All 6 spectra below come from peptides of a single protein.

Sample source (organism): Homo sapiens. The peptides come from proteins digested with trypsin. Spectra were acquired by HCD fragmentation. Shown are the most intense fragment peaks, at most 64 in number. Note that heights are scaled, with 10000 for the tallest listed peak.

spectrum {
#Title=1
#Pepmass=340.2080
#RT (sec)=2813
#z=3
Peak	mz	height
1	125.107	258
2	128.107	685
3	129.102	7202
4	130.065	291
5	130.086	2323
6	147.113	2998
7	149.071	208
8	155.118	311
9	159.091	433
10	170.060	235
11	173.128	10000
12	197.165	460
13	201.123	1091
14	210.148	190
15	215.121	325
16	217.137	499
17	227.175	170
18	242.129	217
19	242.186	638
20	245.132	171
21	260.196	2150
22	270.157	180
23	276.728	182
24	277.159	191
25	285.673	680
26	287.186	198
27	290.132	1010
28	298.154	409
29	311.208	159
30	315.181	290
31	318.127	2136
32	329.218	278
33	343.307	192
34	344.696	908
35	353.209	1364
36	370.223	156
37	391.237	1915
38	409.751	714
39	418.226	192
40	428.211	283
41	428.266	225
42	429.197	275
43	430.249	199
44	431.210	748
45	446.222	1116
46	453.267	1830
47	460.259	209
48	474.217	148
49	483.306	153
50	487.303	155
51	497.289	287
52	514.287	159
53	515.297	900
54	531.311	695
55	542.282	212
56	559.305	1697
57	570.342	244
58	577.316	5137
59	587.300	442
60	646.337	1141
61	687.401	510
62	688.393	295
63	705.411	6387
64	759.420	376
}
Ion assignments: 173.128 [a2], 129.102 [y1-H2O], 705.411 [y5], 577.316 [y4], 147.113 [y1], 130.086 [y1-NH3], 260.196 [y2], 318.127 [int WM], 391.237 [y3], 453.267 [y7++], 559.305 [y4-H2O], 353.209 [y5++], 446.222 [int KWM], 201.123 [b2], 290.132 [int WM-CO], 344.696 [y5-NH3++], 515.297 [int SIKW], 431.210 [int WMI], 409.751 [y6++], 242.186 [y2-H2O], 217.137 [int MI-CO], 159.091 [immonium W], 759.420 [b6], 315.181 [int KW], 329.218 [int SIK], 428.266 [int IKW], 287.186 [int KW-CO], 245.132 [int MI], 311.208 [int SIK-H2O]
Plausible peptides: {"LSIKWMIK": "very high, 99%"}

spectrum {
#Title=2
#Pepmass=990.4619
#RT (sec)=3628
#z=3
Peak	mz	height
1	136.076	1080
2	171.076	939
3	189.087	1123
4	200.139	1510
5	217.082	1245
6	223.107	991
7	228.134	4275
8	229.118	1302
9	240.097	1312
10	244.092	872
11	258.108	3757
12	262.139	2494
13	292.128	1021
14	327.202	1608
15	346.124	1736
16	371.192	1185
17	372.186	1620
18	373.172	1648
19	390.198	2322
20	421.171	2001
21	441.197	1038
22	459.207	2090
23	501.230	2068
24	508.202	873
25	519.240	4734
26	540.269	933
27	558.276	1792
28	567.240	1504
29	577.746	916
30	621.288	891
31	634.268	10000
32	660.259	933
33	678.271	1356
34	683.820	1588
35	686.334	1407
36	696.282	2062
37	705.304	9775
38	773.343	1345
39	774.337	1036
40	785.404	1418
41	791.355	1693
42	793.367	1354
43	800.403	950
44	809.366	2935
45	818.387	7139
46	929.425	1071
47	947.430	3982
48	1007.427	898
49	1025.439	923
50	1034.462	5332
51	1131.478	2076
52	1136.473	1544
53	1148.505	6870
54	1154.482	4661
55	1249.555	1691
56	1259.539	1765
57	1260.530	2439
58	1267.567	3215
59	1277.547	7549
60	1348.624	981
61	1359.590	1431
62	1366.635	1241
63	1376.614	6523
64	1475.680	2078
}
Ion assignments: 634.268 [y5], 705.304 [y6], 1277.547 [y11], 818.387 [y7], 1148.505 [y10], 1376.614 [y12], 1034.462 [y9], 519.240 [y4], 1154.482 [b10], 228.134 [int VQ], 947.430 [y8], 258.108 [b3-H2O], 1267.567 [b11], 809.366 [b7], 262.139 [y2], 1260.530 [y11-NH3], 390.198 [y3], 459.207 [int ELSE], 1475.680 [y13], 1131.478 [y10-NH3], 501.230 [y4-H2O], 696.282 [b6], 421.171 [b4-H2O], 1259.539 [y11-H2O], 346.124 [int SEE], 791.355 [b7-H2O], 1249.555 [b11-H2O], 373.172 [y3-NH3], 372.186 [y3-H2O], 327.202 [int VQV], 1136.473 [b10-H2O], 200.139 [int VQ-CO], 567.240 [b5], 1359.590 [y12-NH3], 678.271 [b6-H2O], 793.367 [y14-H2O++], 229.118 [int VE], 217.082 [int SE], 1366.635 [b12], 371.192 [int QEL], 189.087 [b2], 136.076 [immonium Y], 929.425 [y8-H2O], 292.128 [int YQ], 1348.624 [b12-H2O], 171.076 [b2-H2O], 1025.439 [b9], 1007.427 [b9-H2O], 508.202 [int SYQE], 244.092 [int EN]
Plausible peptides: {"STSYQELSEELVQVVENSELADEQDK": "very high, 99%"}

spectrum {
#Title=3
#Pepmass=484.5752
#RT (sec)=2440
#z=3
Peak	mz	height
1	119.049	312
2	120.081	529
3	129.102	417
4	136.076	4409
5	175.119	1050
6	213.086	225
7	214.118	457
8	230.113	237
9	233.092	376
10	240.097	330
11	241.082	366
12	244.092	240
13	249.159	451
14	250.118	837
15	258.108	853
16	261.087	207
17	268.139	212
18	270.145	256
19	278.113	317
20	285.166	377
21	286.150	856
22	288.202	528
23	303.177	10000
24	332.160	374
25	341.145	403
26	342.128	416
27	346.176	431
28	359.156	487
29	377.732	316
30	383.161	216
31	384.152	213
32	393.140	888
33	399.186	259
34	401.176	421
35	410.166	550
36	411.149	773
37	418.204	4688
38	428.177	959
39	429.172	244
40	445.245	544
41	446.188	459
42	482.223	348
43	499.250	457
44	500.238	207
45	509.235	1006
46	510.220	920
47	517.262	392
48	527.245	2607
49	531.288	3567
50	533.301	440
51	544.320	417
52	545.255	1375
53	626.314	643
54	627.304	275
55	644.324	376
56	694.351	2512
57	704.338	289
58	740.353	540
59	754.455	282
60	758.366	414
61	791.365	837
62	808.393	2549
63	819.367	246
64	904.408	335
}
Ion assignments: 303.177 [y2], 418.204 [y3], 136.076 [immonium Y], 531.288 [y4], 527.245 [b5-H2O], 808.393 [y6], 694.351 [y5], 545.255 [b5], 175.119 [y1], 428.177 [b4-H2O], 286.150 [y2-NH3], 258.108 [b2], 250.118 [int NY-CO], 791.365 [y6-NH3], 626.314 [b6-H2O], 740.353 [b7-H2O], 359.156 [b3], 446.188 [b4], 214.118 [int VN], 401.176 [y3-NH3], 342.128 [b3-NH3], 758.366 [b7], 341.145 [b3-H2O], 517.262 [a5], 285.166 [y2-H2O], 644.324 [b6], 241.082 [b2-NH3], 904.408 [b8-NH3], 240.097 [b2-H2O], 278.113 [int NY], 244.092 [int DQ], 230.113 [a2]
Plausible peptides: {"QETSVVNYIDQR": "very high, 99%"}

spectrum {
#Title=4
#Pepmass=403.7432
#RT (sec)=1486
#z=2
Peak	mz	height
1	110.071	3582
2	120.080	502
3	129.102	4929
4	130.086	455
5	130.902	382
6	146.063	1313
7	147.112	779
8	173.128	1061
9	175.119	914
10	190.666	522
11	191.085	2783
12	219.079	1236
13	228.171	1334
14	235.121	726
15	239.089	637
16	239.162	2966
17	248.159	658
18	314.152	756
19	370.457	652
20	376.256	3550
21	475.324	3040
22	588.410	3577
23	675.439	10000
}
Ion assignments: 675.439 [y6], 129.102 [y1-H2O], 588.410 [y5], 376.256 [y3], 475.324 [y4], 191.085 [a2], 228.171 [int VK], 219.079 [b2], 147.112 [y1], 314.152 [b3-H2O], 248.159 [y2], 130.086 [y1-NH3]
Plausible peptides: {"MSLVKTK": "very high, 99%"}

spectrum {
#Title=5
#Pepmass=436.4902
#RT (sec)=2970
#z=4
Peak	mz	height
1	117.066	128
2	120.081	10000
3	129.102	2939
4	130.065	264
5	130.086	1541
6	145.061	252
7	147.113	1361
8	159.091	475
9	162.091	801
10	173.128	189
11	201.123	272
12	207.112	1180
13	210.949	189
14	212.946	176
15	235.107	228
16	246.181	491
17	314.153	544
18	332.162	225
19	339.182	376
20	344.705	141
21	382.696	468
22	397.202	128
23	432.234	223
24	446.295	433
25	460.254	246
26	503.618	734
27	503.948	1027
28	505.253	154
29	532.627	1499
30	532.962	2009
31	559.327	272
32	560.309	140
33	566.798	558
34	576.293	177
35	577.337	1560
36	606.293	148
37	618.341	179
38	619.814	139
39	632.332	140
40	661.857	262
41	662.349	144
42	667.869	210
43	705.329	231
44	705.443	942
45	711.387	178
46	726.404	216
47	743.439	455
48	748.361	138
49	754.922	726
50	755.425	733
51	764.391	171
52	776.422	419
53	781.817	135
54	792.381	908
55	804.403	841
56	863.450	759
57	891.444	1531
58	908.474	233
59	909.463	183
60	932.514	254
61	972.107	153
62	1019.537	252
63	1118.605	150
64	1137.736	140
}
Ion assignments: 120.081 [immonium F], 129.102 [y1-H2O], 532.962 [y14+++ M+1], 577.337 [y5], 130.086 [y1-NH3], 532.627 [y14+++], 147.113 [y1], 207.112 [a2], 503.948 [y13+++ M+1], 503.618 [y13+++], 755.425 [y13++ M+1], 754.922 [y13++], 314.153 [int MSL-H2O], 246.181 [y2], 159.091 [immonium W], 446.295 [y4], 559.327 [y5-H2O], 201.123 [int SL], 145.061 [int SG], 235.107 [b2], 332.162 [int MSL], 432.234 [precursor-NH3++++], 173.128 [int SL-CO], 344.705 [y6-NH3++], 560.309 [y5-NH3], 117.066 [int SG-CO]
Plausible peptides: {"FSGGFRTWVKMSLVK": "very high, 99%"}

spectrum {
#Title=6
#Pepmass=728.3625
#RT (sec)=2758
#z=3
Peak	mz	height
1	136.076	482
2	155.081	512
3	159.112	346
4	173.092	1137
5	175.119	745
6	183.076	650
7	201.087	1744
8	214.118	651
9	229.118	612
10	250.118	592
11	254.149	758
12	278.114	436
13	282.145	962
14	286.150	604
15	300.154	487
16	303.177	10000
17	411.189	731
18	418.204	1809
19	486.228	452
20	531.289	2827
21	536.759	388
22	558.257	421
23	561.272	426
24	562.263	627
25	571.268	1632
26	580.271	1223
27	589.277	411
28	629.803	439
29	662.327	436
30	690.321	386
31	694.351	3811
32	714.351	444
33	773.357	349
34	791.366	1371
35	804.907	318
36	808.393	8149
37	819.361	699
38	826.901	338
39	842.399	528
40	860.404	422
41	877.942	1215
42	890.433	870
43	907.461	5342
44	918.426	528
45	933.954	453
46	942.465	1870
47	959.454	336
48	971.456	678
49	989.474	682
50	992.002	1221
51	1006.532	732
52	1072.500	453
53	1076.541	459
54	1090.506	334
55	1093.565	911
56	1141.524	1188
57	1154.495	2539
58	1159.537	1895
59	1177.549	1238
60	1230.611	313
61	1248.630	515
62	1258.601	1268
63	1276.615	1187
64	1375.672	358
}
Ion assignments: 303.177 [y2], 808.393 [y6], 907.461 [y7], 694.351 [y5], 531.289 [y4], 1159.537 [b10-H2O], 942.465 [y15++], 418.204 [y3], 201.087 [b2], 791.366 [y6-NH3], 1258.601 [b11-H2O], 1177.549 [b10], 580.271 [b10-H2O++], 992.002 [y16++], 877.942 [y14++], 1276.615 [b11], 173.092 [a2], 282.145 [b3-H2O], 1093.565 [y9], 890.433 [y7-NH3], 175.119 [y1], 1006.532 [y8], 411.189 [b4-H2O], 989.474 [b8], 971.456 [b8-H2O], 214.118 [int VN], 183.076 [b2-H2O], 229.118 [int VE], 286.150 [y2-NH3], 250.118 [int NY-CO], 300.154 [b3], 136.076 [immonium Y], 1076.541 [y9-NH3], 933.954 [y15-NH3++], 1072.500 [b9-H2O], 486.228 [b8-H2O++], 714.351 [b6-H2O], 629.803 [b11-H2O++], 662.327 [y11++], 278.114 [int NY], 558.257 [b5-H2O], 589.277 [b10++], 536.759 [b9-H2O++], 1375.672 [b12], 826.901 [b14++], 1090.506 [b9]
Plausible peptides: {"EAVEFRQETSVVNYIDQR": "very high, 99%"}

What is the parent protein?
Proton-activated chloride channel (PACC1, Q9H813).

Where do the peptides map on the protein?
STSYQELSEELVQVVENSELADEQDK (7-32), FSGGFRTWVKMSLVK (232-246), MSLVKTK (242-248), EAVEFRQETSVVNYIDQR (254-271), QETSVVNYIDQR (260-271), LSIKWMIK (326-333).

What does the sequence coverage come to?
69 of 350 residues; coverage 20%.